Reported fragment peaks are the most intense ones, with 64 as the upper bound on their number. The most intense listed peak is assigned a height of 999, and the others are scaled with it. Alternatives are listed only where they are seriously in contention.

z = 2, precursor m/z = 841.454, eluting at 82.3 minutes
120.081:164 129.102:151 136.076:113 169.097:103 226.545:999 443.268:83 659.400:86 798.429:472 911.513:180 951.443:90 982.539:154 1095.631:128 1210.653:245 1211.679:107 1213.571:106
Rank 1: APFGVDLALPQVGGNAR, very likely
PTMs: none | Chemical formula: C75H120N22O22 | Calculated monoisotopic mass: 1680.8948 Da | Share of listed intensity explained: 46% | Protein match: Uncharacterized protein (FOMPIDRAFT_1021091, S8ESN2) | Residues: 74-90 | Peptide ends: one end was not made by the enzyme | Residues whose order the peaks leave open: A1-P2, F3-V5, P10-R17
Annotation: 120.081 = imm F | 169.097 = b2 | 798.429 = y8 | 911.513 = y9 | 982.539 = y10 | 1095.631 = y11 | 1210.653 = y12

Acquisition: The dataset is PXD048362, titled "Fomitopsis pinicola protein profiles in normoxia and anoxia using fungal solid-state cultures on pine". In terms of species, the sample is from Fomitopsis pinicola. Protease used: trypsin. The mass spectrometer used for acquisition was Orbitrap Exploris 480.